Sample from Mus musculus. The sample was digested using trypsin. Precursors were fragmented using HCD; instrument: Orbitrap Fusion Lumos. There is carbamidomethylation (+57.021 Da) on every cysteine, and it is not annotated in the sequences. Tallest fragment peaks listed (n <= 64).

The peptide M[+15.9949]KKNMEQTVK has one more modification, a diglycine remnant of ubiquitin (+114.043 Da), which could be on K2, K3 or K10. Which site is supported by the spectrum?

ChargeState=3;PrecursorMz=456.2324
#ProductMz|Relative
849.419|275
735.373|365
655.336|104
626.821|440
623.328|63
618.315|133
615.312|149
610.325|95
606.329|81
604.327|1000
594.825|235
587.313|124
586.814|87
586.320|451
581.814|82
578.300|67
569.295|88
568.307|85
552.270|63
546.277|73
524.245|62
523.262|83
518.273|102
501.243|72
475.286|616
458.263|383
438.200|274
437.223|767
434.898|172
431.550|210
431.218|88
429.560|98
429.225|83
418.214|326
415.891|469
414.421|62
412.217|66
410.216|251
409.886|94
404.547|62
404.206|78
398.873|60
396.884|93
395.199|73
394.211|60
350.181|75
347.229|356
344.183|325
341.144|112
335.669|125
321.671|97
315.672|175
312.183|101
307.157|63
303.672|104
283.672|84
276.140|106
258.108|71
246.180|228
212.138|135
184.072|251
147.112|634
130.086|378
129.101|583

K3 fits b2 at 276.140 and y8²⁺ at 546.277; the alternative, K2, fails to. The modification must be on K3, not on K10, to fit y1 at 147.112, y4 at 475.286 and y5 at 604.327. The location is K3: M[+15.9949]KK[+114.0429]NMEQTVK.

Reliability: 90%
Runners-up: M[+15.9949]K[+114.0429]KNMEQTVK (10%)
Peaks accounted for (best match): y1-H2O (129.101), y1-NH3 (130.086), y1 (147.112), b2-CH4SO (212.138), y2 (246.180), int. EQ (258.108), b2 (276.140), y3 (347.229), p-CH4SO³⁺ (434.898), y4-NH3 (458.263), y4 (475.286), b3-NH3 (501.243), b3 (518.273), y8²⁺ (546.277), y5-H2O (586.320), y5 (604.327), y9²⁺ (610.325), y6 (735.373), y7 (849.419)